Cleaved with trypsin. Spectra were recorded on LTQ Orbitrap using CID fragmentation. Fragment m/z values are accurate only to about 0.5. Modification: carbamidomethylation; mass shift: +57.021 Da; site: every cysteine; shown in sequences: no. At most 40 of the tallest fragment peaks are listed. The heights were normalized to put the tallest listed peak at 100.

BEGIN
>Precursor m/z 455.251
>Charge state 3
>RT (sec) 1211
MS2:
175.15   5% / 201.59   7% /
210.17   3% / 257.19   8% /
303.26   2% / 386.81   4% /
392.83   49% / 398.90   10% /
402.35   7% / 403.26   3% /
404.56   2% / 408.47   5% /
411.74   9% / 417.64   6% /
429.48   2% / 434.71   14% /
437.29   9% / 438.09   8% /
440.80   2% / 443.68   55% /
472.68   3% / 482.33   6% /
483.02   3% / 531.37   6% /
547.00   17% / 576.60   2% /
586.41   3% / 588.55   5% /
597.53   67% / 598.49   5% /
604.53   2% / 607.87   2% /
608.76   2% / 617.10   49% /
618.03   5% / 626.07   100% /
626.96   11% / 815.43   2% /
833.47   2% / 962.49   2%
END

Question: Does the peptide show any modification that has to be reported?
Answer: Modifications to report: none.

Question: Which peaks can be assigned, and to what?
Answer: 175.15 [y1], 303.26 [y2], 392.83 [y9-H2O(3+)], 398.90 [y9(3+)], 402.35 [y3], 411.74 [y10-H2O(3+)], 547.00 [y8(2+)], 586.41 [b10-H2O(2+)], 597.53 [y9(2+)], 617.10 [y10-H2O(2+)], 626.07 [y10(2+)], 815.43 [b7-H2O], 833.47 [b7], 962.49 [b8]

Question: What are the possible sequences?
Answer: LGTERFEEVKR (confidence 99%)